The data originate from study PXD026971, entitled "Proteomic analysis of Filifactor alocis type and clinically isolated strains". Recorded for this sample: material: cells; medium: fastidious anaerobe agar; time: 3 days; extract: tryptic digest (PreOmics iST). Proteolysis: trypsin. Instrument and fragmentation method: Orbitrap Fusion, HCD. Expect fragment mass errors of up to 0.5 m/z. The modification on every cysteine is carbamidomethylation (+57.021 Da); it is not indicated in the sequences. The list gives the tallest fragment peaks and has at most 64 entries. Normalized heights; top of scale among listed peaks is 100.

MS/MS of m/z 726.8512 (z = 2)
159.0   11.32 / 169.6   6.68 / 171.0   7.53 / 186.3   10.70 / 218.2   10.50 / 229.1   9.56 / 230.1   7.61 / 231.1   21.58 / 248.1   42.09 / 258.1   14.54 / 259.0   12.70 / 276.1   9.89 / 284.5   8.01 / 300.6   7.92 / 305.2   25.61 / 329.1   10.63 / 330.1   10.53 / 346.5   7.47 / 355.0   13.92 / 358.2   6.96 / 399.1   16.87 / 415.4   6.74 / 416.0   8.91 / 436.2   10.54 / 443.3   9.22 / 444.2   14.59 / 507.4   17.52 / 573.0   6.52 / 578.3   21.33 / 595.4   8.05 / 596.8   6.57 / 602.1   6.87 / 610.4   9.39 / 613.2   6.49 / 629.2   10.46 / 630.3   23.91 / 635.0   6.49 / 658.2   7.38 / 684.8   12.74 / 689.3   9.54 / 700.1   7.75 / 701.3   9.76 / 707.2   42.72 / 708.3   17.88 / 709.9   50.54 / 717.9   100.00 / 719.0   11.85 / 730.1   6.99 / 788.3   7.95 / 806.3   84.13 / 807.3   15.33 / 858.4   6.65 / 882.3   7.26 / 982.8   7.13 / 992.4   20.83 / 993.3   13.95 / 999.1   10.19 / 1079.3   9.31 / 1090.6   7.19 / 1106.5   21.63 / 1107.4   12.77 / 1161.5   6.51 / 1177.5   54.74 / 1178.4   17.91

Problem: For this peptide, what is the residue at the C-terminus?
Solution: Lysine, symbol K.

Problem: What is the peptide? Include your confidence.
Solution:
* QFANWVEAAMSAK (0.99)

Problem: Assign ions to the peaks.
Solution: 159.0 (immonium W), 218.2 (y2), 248.1 (a2), 258.1 (b2-H2O), 276.1 (b2), 305.2 (y3), 329.1 (b3-H2O), 436.2 (y4), 443.3 (b4-H2O), 444.2 (b4-NH3), 507.4 (y5), 578.3 (y6), 629.2 (b5-H2O), 630.3 (b5-NH3), 689.3 (y7-H2O), 707.2 (y7), 708.3 (y7 isotope), 717.9 (p-H2O²⁺), 788.3 (y8-H2O), 806.3 (y8), 807.3 (y8 isotope), 858.4 (b7-NH3), 992.4 (y9), 993.3 (y9 isotope), 1106.5 (y10), 1107.4 (y10 isotope), 1177.5 (y11), 1178.4 (y11 isotope)

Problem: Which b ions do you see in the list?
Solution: b2.

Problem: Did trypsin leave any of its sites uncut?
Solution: It has none.

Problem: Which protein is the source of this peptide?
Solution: Small ribosomal subunit protein uS4 (rpsD, D6GQZ3), residues 85 to 97.

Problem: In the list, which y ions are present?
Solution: y2, y3, y4, y5, y6, y7, y8, y9, y10 and y11.